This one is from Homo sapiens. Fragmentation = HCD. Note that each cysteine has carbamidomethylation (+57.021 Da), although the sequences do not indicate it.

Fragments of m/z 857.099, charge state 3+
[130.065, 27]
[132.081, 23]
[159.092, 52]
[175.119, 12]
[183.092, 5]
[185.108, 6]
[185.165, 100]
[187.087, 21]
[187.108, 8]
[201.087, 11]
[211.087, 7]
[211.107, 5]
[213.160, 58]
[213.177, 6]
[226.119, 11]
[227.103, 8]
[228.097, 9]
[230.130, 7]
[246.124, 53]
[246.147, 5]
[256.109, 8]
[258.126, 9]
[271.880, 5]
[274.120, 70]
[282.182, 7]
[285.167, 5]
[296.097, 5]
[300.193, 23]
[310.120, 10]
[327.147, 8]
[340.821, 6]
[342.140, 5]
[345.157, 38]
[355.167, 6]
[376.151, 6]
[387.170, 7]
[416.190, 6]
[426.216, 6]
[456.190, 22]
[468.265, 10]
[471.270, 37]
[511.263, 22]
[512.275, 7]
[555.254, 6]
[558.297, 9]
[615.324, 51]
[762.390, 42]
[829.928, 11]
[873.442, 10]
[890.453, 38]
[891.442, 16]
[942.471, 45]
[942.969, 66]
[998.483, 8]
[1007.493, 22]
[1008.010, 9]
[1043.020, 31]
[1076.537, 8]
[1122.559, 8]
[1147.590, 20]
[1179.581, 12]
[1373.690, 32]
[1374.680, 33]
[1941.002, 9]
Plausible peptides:
* LVSWAEPEQRPEASVQFGSPQAR, very high, 99%
Mods: none
Molecular formula: C113H173N33O36
Calculated monoisotopic mass: 2568.2721 Da
Intensity explained: 72%
Cleavages seen: 12 of 22
Protein's organism: Homo sapiens
Observed mass: 2568.275 Da
Assigned peaks:
[130.065, 27] [unassigned]
[132.081, 23] [unassigned]
[159.092, 52] [imm. W]
[175.119, 12] [y1]
[183.092, 5] [unassigned]
[185.108, 6] [unassigned]
[185.165, 100] [a2]
[187.087, 21] [unassigned]
[187.108, 8] [internal VS]
[201.087, 11] [internal AE]
[211.087, 7] [unassigned]
[211.107, 5] [unassigned]
[213.160, 58] [b2]
[213.177, 6] [unassigned]
[226.119, 11] [internal PQ]
[227.103, 8] [internal EP]
[228.097, 9] [unassigned]
[230.130, 7] [internal WA-28]
[246.124, 53] [internal SW-28]
[246.147, 5] [unassigned]
[256.109, 8] [internal SW-18]
[258.126, 9] [internal WA]
[271.880, 5] [unassigned]
[274.120, 70] [internal SW]
[282.182, 7] [b3-18]
[285.167, 5] [internal QR]
[296.097, 5] [unassigned]
[300.193, 23] [b3]
[310.120, 10] [unassigned]
[327.147, 8] [internal SWA-18]
[340.821, 6] [unassigned]
[342.140, 5] [unassigned]
[345.157, 38] [internal SWA]
[355.167, 6] [unassigned]
[376.151, 6] [unassigned]
[387.170, 7] [internal WAE]
[416.190, 6] [unassigned]
[426.216, 6] [unassigned]
[456.190, 22] [unassigned]
[468.265, 10] [b4-18]
[471.270, 37] [y4]
[511.263, 22] [internal PEQR]
[512.275, 7] [unassigned]
[555.254, 6] [unassigned]
[558.297, 9] [y5]
[615.324, 51] [y6]
[762.390, 42] [y7]
[829.928, 11] [unassigned]
[873.442, 10] [unassigned]
[890.453, 38] [y8]
[891.442, 16] [unassigned]
[942.471, 45] [y17(2+)]
[942.969, 66] [y17(2+) iso1]
[998.483, 8] [y18-17(2+)]
[1007.493, 22] [unassigned]
[1008.010, 9] [unassigned]
[1043.020, 31] [unassigned]
[1076.537, 8] [y10]
[1122.559, 8] [unassigned]
[1147.590, 20] [y11]
[1179.581, 12] [b10-17]
[1373.690, 32] [y13]
[1374.680, 33] [unassigned]
[1941.002, 9] [unassigned]